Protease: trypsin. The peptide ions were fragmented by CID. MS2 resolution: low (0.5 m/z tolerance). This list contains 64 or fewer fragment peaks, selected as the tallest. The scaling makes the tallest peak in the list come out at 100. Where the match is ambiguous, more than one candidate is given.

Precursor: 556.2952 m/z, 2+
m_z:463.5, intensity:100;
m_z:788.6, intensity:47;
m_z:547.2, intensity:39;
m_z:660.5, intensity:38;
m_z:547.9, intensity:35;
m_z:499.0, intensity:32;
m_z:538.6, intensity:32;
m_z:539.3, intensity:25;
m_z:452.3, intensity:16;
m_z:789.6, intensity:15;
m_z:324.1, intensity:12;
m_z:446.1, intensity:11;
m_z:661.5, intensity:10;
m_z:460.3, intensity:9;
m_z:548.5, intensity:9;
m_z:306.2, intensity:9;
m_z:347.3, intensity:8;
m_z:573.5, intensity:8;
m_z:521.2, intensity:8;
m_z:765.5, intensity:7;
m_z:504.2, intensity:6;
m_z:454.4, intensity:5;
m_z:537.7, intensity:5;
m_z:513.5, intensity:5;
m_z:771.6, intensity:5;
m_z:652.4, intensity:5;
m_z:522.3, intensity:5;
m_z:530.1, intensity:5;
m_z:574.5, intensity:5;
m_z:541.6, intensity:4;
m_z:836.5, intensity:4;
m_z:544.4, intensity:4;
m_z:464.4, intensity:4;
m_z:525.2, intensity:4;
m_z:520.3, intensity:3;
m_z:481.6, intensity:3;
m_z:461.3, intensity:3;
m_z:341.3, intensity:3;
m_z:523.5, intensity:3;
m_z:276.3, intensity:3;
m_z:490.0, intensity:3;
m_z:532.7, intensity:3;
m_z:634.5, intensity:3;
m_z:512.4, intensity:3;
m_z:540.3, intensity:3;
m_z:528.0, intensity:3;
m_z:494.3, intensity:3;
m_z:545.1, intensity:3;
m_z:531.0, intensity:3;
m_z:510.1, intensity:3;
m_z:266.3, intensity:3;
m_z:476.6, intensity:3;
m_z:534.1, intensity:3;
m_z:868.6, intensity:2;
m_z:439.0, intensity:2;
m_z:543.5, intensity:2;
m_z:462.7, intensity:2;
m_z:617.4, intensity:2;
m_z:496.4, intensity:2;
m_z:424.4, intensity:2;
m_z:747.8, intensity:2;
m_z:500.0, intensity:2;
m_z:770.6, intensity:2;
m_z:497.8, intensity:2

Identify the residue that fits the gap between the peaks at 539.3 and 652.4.
A gap of 113.1 fits leucine or isoleucine (L/I), residue mass 113.1.

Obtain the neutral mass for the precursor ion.
The neutral mass is 1110.576 Da, from (m/z − 1.00728) × 2.

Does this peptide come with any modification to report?
No, none.

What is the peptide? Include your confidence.
DAHQSLIATR, firm, 99%

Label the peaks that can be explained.
- 276.3: y2
- 306.2: b3-18
- 324.1: b3
- 347.3: y3
- 452.3: b4
- 460.3: y4
- 461.3: y4 isotope
- 463.5: y8^2+
- 499.0: y9^2+
- 521.2: b5-18
- 539.3: b5
- 540.3: b5 isotope
- 547.2: precursor-18^2+
- 573.5: y5
- 652.4: b6
- 660.5: y6
- 661.5: y6 isotope
- 765.5: b7
- 770.6: y7-18
- 788.6: y7
- 789.6: y7 isotope
- 836.5: b8

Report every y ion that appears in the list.
y2, y3, y4, y5, y6, y7, y8 and y9.

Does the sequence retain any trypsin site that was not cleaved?
No site was missed.

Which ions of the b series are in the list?
b3, b4, b5, b6, b7 and b8.